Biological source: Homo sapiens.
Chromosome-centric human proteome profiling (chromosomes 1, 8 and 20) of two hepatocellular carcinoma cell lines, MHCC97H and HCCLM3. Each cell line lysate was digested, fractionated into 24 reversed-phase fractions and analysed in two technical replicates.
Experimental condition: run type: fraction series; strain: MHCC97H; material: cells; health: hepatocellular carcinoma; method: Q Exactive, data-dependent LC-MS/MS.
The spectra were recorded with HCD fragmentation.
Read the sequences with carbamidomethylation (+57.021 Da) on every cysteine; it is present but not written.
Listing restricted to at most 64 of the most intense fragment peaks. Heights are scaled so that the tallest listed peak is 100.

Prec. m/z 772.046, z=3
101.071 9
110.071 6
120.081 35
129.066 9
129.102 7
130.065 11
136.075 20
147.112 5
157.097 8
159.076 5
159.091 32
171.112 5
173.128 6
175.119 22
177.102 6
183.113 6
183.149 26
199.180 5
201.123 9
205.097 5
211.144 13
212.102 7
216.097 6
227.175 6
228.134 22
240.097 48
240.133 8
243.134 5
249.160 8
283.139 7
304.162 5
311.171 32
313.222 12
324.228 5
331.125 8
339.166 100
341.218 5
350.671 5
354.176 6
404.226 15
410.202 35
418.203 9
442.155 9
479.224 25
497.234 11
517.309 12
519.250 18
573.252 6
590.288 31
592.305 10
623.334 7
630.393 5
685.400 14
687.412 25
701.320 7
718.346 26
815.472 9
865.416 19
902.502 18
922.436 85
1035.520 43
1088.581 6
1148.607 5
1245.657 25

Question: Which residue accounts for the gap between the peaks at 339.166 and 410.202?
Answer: Between the peaks lies a gap of 71.036, matching alanine (A), for which the residue mass is 71.037.

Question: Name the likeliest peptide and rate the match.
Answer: (-17.03)-QQVASLETNDPILGFQATNER
How sure: 99%
Also possible: none found

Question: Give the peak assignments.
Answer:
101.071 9 Imm-Q
110.071 6 none
120.081 35 Imm-F
129.066 9 none
129.102 7 none
130.065 11 none
136.075 20 none
147.112 5 none
157.097 8 none
159.076 5 internal AS
159.091 32 none
171.112 5 internal VA
173.128 6 internal SL-CO
175.119 22 y1
177.102 6 internal GF-CO
183.113 6 internal SL-H2O
183.149 26 internal PI-CO
199.180 5 internal IL-CO
201.123 9 internal SL
205.097 5 internal GF
211.144 13 internal PI
212.102 7 a2
216.097 6 internal TN
227.175 6 internal IL
228.134 22 internal QV
240.097 48 b2
240.133 8 none
243.134 5 internal LE
249.160 8 none
283.139 7 none
304.162 5 y2
311.171 32 a3
313.222 12 none
324.228 5 internal PIL
331.125 8 internal TND
339.166 100 b3
341.218 5 none
350.671 5 y6-H2O^2
354.176 6 none
404.226 15 none
410.202 35 b4
418.203 9 y3
442.155 9 none
479.224 25 b5-H2O
497.234 11 b5
517.309 12 none
519.250 18 y4
573.252 6 none
590.288 31 y5
592.305 10 b6-H2O
623.334 7 y11^2
630.393 5 none
685.400 14 none
687.412 25 none
701.320 7 y6-NH3
718.346 26 y6
815.472 9 none
865.416 19 y7
902.502 18 none
922.436 85 y8
1035.520 43 y9
1088.581 6 none
1148.607 5 y10
1245.657 25 y11

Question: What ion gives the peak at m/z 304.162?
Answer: Peak m/z 304.162 -> y2: the last 2 residues (ER), charge 1+.

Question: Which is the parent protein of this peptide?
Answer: NudC domain-containing protein 1 (NUDCD1, Q96RS6), residues 545 to 565.

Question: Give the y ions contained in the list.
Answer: y1, y2, y3, y4, y5, y6, y7, y8, y9, y10 and y11.

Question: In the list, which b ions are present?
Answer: b2, b3, b4 and b5.